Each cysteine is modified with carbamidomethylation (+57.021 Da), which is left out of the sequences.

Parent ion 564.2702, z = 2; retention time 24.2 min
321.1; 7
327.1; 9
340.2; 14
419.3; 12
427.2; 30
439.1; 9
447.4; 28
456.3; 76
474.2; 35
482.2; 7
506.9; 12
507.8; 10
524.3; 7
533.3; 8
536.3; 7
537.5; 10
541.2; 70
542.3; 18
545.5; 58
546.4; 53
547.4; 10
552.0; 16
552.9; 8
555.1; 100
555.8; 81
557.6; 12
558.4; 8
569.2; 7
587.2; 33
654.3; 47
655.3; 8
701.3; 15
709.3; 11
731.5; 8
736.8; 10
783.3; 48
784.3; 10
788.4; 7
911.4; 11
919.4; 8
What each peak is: 555.1 (parent-H2O 2+), 456.3 (y8 2+), 541.2 (y5), 783.3 (y7), 654.3 (y6), 474.2 (b4), 587.2 (b5), 427.2 (y4), 447.4 (y8-H2O 2+), 542.3 (y5 iso1), 701.3 (b6), 340.2 (y3), 506.9 (y9 2+), 911.4 (y8), 784.3 (y7 iso1), 327.1 (b3-H2O), 655.3 (y6 iso1), 788.4 (b7), 569.2 (b5-H2O), 524.3 (y5-NH3)
Likeliest peptide: DTQELNSALH
Confidence in the match: confident
Other contenders: none in contention
Calculated monoisotopic mass: 1126.5255 Da
Mass error: +0.3 ppm
Intensity explained: 63%
Backbone bonds with an ion: 7 of 9
Measured neutral mass: 1126.526 Da
Cleavage: one end was not made by the enzyme
Stretches of unproven order: A8-H10

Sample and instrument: The sample: run type: standard; material: synthetic tryptic peptide pool. Run on Orbitrap Fusion ETD, fragmented with CID. The fragment scans are low resolution (about ±0.5 m/z). Source: synthetic peptides.